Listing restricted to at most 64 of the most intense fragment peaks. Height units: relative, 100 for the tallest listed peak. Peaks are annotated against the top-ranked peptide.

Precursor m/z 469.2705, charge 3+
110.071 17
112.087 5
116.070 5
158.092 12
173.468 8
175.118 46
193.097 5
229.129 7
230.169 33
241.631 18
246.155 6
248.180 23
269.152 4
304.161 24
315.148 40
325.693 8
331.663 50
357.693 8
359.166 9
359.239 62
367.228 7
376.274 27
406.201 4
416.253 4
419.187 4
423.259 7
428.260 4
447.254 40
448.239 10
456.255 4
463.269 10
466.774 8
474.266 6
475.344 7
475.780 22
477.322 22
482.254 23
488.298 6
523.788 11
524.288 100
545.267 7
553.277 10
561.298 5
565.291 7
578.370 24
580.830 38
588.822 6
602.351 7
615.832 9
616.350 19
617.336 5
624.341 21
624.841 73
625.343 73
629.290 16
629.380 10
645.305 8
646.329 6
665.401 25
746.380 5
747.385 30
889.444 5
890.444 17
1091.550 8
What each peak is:
175.118	y(1) +R
246.155	y(2) +A
359.239	y(3) +L
474.266	y(4) +N[+0.9840]
561.298	y(5) +S
423.259	b(3)(2+) +[+229.1629]-EK[+229.1629]E
466.774	b(4)(2+) +S
524.288	b(5)(2+) +N[+0.9840]
580.830	b(6)(2+) +L
616.350	b(7)(2+) +A
158.092	y(1)-NH3
229.129	y(2)-NH3
456.255	y(4)-H2O
463.269	parent-H2O(3+)
112.087	imm(R-NH3)
230.169	intact tag
Top hit: [+229.1629]-EK[+229.1629]ESN[+0.9840]LAR
Estimated probability: 98%
PTMs: a TMT 6/10/11-plex tag on the N-terminus, a TMT 6/10/11-plex tag on K2 and deamidation on N5; Molecular formula: C54[13C]8H106N14[15N]2O20; Theoretical neutral mass: 1404.7978 Da; Precursor error: -5.8 ppm; Intensity explained: 32%; Bond coverage: 5 of 7; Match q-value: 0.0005; Source protein: Mitochondrial carrier protein (CTHT_0007260, G0RYM9); Protein's organism: Chaetomium thermophilum; Neutral mass: 1404.790 Da

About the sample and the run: Biological source: Thermochaetoides thermophila. Recorded for this sample: strain: CGMCC 3.17990; material: mycelium; medium: CCM medium; time: 3 days growth; temperature: 30, 50 and 55 °C mixed in one TMT set; fraction: 6. Digestion: trypsin. Fragmentation: HCD; instrument: Q Exactive Plus.